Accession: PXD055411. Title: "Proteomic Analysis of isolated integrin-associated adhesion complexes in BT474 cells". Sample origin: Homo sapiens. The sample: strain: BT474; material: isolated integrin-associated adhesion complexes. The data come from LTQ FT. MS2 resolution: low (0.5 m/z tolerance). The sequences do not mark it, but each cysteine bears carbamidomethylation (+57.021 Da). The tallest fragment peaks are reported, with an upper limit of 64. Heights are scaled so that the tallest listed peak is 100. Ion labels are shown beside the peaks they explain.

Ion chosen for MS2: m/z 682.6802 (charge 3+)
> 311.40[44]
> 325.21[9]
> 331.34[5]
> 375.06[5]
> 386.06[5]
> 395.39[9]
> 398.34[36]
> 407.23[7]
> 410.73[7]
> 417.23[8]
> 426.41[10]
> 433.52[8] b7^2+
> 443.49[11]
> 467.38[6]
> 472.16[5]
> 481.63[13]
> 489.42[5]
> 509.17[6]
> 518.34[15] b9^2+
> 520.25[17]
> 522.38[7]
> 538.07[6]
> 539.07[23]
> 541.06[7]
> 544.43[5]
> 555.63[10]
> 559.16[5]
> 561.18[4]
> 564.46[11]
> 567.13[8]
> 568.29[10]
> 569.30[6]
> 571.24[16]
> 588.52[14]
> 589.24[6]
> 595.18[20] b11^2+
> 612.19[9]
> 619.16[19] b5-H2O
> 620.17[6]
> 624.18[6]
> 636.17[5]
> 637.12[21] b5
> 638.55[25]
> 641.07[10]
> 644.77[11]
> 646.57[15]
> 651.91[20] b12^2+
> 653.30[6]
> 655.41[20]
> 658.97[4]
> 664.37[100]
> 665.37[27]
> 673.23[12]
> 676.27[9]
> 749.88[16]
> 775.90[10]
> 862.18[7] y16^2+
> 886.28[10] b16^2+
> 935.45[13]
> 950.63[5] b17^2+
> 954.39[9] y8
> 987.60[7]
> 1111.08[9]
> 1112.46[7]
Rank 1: RS(+79.97)AELP(+15.99)DAVGPIVQLQEK
Certainty: 0.65
Precursor neutral mass: 2045.019 Da